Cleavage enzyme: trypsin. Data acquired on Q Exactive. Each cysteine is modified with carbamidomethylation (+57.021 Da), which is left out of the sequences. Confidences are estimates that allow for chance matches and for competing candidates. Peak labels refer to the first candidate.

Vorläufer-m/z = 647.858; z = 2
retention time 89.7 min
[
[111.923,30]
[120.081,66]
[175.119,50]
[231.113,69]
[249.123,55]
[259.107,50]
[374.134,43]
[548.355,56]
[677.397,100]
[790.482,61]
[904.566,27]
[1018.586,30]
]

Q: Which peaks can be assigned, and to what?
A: imm F (120.081), y1 (175.119), a2 (249.123), b2-H2O (259.107), b3-H2O (374.134), y4 (548.355), y5 (677.397), y6 (790.482), y8 (1018.586)

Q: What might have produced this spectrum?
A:
1. EFDLLEFLLR, confident, 99%

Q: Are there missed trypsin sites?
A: There are none.

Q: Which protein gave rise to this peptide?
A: Two component transcriptional regulator, winged helix family (Synpcc7942_1873, Q31M16), residues 156 to 165.

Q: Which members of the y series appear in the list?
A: y1, y4, y5, y6 and y8.

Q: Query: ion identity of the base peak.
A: Ion y5 is the peak at m/z 677.397: the last 5 residues (EFLLR), charge 1+.